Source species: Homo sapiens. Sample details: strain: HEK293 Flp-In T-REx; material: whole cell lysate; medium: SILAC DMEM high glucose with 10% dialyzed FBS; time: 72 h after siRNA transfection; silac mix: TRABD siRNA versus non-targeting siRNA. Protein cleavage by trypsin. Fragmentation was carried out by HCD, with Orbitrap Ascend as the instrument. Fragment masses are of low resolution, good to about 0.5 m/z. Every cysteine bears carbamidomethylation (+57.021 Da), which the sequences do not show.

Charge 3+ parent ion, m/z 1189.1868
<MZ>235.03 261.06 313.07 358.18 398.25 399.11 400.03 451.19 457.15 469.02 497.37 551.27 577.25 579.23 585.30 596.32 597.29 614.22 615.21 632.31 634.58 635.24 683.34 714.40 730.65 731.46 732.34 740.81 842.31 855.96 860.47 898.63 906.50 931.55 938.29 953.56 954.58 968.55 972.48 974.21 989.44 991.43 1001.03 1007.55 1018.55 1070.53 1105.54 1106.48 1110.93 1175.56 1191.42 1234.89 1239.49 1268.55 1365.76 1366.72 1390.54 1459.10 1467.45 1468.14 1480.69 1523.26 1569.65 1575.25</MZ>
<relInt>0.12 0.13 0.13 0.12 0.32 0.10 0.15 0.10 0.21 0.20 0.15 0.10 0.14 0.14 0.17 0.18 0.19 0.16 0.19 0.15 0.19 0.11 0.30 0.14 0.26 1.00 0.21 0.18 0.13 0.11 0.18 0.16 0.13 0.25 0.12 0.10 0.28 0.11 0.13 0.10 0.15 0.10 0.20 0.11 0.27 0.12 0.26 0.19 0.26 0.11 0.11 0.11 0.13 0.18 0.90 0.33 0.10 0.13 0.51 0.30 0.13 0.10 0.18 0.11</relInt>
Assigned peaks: {"398.25": "y4", "497.37": "y5 +V", "731.46": "y7 +PH", "860.47": "y8 +E", "931.55": "y9 +A", "1018.55": "y10 +S", "1105.54": "y11 +S", "1268.55": "y12 +Y", "1365.76": "y13 +P", "683.34": "y13 2+", "1480.69": "y14 +D", "1001.03": "y20 2+", "1110.93": "y22 2+ +GY", "1175.56": "y23 2+ +E", "1239.49": "y24 2+ +Q", "1467.45": "y28 2+", "1575.25": "y30 2+ +SQ", "632.31": "b7", "989.44": "b10 +PME", "714.40": "y7-NH3", "614.22": "b7-H2O", "615.21": "b7-NH3", "1070.53": "b11-H2O", "972.48": "y19 2+ or b10-NH3", "399.11": "y4 M+1", "732.34": "y7 M+1", "1106.48": "y11 M+1", "1366.72": "y13 M+1"}
Leading candidate: QGSGSSQPMEVQEGYGFGSGDDPYSSAEPHVSGVK(+8)
Confidence: 0.99
Modifications: a heavy SILAC label on K35
Elemental formula: C144[13C]6H221N39[15N]2O58S
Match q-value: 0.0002
Measured neutral mass: 3564.539 Da